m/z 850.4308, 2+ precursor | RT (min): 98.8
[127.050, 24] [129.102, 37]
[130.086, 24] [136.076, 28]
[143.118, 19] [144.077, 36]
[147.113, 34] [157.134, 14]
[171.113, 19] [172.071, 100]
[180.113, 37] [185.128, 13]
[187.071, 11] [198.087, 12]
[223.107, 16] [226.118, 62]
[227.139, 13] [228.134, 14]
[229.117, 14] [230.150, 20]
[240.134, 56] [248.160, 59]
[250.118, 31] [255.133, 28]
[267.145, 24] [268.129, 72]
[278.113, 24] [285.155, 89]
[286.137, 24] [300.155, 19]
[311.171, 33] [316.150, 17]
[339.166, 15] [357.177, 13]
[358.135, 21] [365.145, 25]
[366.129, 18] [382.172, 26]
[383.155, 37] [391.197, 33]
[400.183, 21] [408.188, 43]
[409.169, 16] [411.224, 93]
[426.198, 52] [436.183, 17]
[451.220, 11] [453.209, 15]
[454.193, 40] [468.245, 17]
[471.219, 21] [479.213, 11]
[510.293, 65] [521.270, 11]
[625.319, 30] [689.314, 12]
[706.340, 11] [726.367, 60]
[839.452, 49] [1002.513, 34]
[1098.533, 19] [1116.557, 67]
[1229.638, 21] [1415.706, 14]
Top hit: NGLDAINYLTDVYTK
Conf.: 99%
PTMs: none; Mass error: +0.3 ppm; Intensity explained: 71%; Cleavages seen: 13 of 14; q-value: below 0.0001; Source protein: 2-oxoglutarate dehydrogenase E1 component (sucA, A0A0B6AC52); Residues whose order the peaks leave open: N1-G2
Peak annotations:
y1	147.113
y2	248.160
y3	411.224
y4	510.293
y5	625.319
y6	726.367
y7	839.452
y8	1002.513
y9	1116.557
y10	1229.638
y12	1415.706
b2	172.071
b3	285.155
b4	400.183
b5	471.219
y1-H2O	129.102
y1-NH3	130.086
y2-H2O	230.150
b3-H2O	267.145
b3-NH3	268.129
b4-H2O	382.172
b4-NH3	383.155
b5-H2O	453.209
b5-NH3	454.193
a2	144.077
internal-GL-CO	143.118
internal-AI-CO	157.134
internal-GL	171.113
internal-AI	185.128
internal-DA	187.071
internal-IN	228.134
internal-LD	229.117
internal-NY-CO	250.118
internal-NY	278.113
internal-GLD	286.137
internal-LDA	300.155
internal-TDV	316.150
internal-GLDA	357.177
internal-INY	391.197
internal-TDVY	479.213
immonium Y	136.076

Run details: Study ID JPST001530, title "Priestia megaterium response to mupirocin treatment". Material from Priestia megaterium NBRC 15308 = ATCC 14581 was analysed. Sample details: strain: NBRC 15308 (ATCC 14581). Digestion was done with trypsin. Measured on Q Exactive.